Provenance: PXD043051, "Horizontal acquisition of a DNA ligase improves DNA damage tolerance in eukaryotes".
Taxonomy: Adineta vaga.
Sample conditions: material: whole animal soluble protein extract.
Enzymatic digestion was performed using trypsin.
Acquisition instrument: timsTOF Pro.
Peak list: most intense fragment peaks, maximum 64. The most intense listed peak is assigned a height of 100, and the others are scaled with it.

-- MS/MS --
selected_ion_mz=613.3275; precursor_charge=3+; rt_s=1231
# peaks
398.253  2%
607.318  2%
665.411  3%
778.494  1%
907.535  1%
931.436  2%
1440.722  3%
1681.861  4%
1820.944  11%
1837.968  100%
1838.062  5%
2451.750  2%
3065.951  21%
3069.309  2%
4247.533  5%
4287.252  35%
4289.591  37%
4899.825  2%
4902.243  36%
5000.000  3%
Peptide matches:
- RLQPIGLENNEENRR, fairly high, 90%
Modified residues: none
Elemental formula: C75H128N28O26
Monoisotopic mass: 1836.9555 Da
Intensity explained: 43%
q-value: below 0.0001
Observed mass: 1836.961 Da
Residues the ladder does not order: L2-Q3, P4-G6, N9-R15
Fragment matches:
| m/z | ion |
|---|---|
| 931.436 | y7 |
| 1440.722 | y12 |
| 1681.861 | y14 |
| 398.253 | b3 |
| 665.411 | b6 |
| 778.494 | b7 |
| 907.535 | b8 |
| 607.318 | precursor-H2O(3+) |
| 1837.968 | precursor |